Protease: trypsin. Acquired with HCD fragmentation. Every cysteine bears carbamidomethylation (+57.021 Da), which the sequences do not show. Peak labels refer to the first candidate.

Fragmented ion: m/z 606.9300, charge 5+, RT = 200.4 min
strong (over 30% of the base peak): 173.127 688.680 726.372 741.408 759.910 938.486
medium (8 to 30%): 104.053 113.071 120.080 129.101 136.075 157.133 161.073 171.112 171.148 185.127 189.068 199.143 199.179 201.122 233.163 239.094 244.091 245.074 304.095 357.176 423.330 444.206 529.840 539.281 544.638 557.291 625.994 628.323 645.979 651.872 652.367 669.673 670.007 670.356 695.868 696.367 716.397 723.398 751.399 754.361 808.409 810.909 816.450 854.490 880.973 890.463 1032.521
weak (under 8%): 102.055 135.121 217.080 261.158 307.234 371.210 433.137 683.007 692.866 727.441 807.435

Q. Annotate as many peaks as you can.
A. 529.840 (y9²⁺), 651.872 (y11²⁺ +ED), 716.397 (y12²⁺ +E), 759.910 (y13²⁺ +S), 816.450 (y14²⁺ +L), 544.638 (y14³⁺), 880.973 (y15²⁺ +E), 938.486 (y16²⁺ +D), 625.994 (y16³⁺), 669.673 (y17³⁺ +M), 1032.521 (y18²⁺ +G), 688.680 (y18³⁺), 726.372 (y19³⁺ +L), 201.122 (b2 +SL), 444.206 (b4 +QD), 557.291 (b5 +I), 741.408 (b7 +IA), 854.490 (b8 +I), 129.101 (y1-H2O), 751.399 (y13-NH3²⁺), 539.281 (b5-H2O), 652.367 (b6-H2O), 723.398 (b7-H2O), 173.127 (a2), 157.133 (int(IA-CO)), 161.073 (int(GM-CO)), 171.112 (int(LG)), 185.127 (int(IA)), 189.068 (int(GM)), 217.080 (int(SE)), 244.091 (int(QD)), 245.074 (int(DE)), 304.095 (int(GMD)), 357.176 (int(LQD)), 433.137 (int(GMDE)), 102.055 (immonium E), 104.053 (immonium M), 670.007 (y17³⁺+i)

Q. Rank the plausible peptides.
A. SLQDIIAILGMDELSEEDKLTVSRARK (99%)

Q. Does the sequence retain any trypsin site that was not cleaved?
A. n = 3; after K19, R24 and R26.